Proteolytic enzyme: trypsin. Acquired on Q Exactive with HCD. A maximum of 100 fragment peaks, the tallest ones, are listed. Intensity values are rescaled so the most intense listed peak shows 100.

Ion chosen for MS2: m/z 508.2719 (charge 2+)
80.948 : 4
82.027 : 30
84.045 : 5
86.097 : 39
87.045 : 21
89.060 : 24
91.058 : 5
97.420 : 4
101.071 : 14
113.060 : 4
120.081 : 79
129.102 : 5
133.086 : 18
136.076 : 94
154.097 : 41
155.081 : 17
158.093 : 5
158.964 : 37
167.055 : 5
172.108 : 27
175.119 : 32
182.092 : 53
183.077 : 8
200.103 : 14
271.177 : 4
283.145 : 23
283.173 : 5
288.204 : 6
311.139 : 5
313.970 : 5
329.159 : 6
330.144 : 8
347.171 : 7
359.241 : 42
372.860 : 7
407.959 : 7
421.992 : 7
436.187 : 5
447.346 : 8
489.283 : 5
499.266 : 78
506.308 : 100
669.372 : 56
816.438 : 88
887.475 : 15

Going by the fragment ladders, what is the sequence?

With m/z 508.2719 and charge 2+, the precursor has a neutral mass of 1014.529 Da.

y series, C-terminal end first, starting from the mass of water plus a proton (19.018):
y1 175.119: +156.101 = R
y2 288.204: +113.085 = L/I
y3 359.241: +71.037 = A
y4 506.308: +147.067 = F
y5 669.372: +163.064 = Y
y6 816.438: +147.066 = F
y7 887.475: +71.037 = A
From the final y ion to the full peptide (MH+): 128.06 = Q

b series, N-terminal residue first, counted from a proton (1.007):
b2 200.103: +199.096 = a mass that would fit A + Q
b3 347.171: +147.068 = F

The spectrum is assigned to QAFYFALR, calculated mass 1014.529 Da. The ladders do not distinguish L from I.

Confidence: very strong, 99%
Ion assignments:
imm. Q-NH3	84.045
imm. L/I	86.097
a(1)+	101.071
imm. F	120.081
imm. Y	136.076
y(1)-NH3+	158.093
a(2)+	172.108
y(1)+	175.119
b(2)-H2O+	182.092
b(2)-NH3+	183.077
b(2)+	200.103
y(2)-NH3+	271.177
internal FY-CO	283.145
y(2)+	288.204
internal FY	311.139
b(3)-H2O+	329.159
b(3)-NH3+	330.144
b(3)+	347.171
y(3)+	359.241
y(4)-NH3+	489.283
parent-H2O++	499.266
y(4)+	506.308
y(5)+	669.372
y(6)+	816.438
y(7)+	887.475